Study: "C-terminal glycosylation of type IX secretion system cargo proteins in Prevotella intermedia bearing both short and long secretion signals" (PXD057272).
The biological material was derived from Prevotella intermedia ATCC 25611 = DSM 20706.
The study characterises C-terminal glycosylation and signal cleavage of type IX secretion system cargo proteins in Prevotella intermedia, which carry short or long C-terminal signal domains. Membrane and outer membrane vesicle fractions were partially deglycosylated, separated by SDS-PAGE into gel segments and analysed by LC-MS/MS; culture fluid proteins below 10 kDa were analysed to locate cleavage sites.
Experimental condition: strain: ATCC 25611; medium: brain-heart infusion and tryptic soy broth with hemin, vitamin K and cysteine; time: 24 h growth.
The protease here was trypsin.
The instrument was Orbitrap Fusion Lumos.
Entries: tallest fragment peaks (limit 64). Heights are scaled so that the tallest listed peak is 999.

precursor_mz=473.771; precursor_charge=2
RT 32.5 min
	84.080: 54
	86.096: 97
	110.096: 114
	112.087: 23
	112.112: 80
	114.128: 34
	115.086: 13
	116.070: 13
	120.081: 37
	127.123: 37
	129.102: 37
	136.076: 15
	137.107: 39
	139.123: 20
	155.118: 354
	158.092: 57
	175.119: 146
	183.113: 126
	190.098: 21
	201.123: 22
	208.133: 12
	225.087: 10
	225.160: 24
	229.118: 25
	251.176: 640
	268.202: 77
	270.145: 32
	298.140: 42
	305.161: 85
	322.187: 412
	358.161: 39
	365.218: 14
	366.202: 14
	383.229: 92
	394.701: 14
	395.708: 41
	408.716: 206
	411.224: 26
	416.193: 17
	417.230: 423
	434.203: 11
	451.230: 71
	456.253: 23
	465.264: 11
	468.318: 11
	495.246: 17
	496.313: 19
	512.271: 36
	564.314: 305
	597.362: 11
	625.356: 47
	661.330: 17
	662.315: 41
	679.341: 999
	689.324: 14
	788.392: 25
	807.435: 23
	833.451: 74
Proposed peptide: [Delta:H(2)C(2)]-LKDLEFR, probability 85%
Matched intensity: 66%
Bond coverage: 6 of 6
Annotation:
- 84.080: imm(K-NH3)
- 86.096: imm(L/I)
- 112.087: imm(R-NH3)
- 112.112: a1
- 120.081: imm(F)
- 158.092: y1-NH3
- 175.119: y1
- 201.123: DL-CO internal
- 229.118: DL internal
- 251.176: b2-NH3
- 268.202: b2
- 305.161: y2-NH3
- 322.187: y2
- 358.161: DLE internal
- 365.218: b3-H2O
- 366.202: b3-NH3
- 383.229: b3
- 395.708: y6-NH3++
- 434.203: y3-NH3
- 451.230: y3
- 468.318: a4
- 496.313: b4
- 564.314: y4
- 597.362: a5
- 625.356: b5
- 661.330: y5-H2O
- 662.315: y5-NH3
- 679.341: y5
- 807.435: y6